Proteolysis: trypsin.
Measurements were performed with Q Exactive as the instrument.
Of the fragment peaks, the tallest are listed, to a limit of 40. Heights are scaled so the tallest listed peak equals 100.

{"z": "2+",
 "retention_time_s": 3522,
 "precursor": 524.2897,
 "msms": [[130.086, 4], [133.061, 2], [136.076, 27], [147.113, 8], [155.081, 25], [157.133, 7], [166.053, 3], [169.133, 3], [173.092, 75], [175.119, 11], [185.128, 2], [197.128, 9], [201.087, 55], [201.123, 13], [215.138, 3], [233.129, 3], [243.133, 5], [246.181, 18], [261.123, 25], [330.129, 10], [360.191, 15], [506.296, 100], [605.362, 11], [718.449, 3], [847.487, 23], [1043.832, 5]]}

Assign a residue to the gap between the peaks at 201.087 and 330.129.
The gap amounts to 129.042; the matching residue is glutamate (E) at residue mass 129.043.

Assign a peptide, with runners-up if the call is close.
AEELVPYVK
Conf.: almost certain
Also possible: none

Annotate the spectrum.
130.086 (y1-NH3), 136.076 (immonium Y), 147.113 (y1), 169.133 (int VP-CO), 173.092 (a2), 197.128 (int VP), 201.087 (b2), 215.138 (int EL-CO), 233.129 (int PY-CO), 243.133 (int EL), 246.181 (y2), 261.123 (int PY), 330.129 (b3), 360.191 (int VPY), 506.296 (y4), 605.362 (y5), 718.449 (y6), 847.487 (y7)

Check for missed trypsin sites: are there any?
Count: 0.

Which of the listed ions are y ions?
y1, y2, y4, y5, y6 and y7.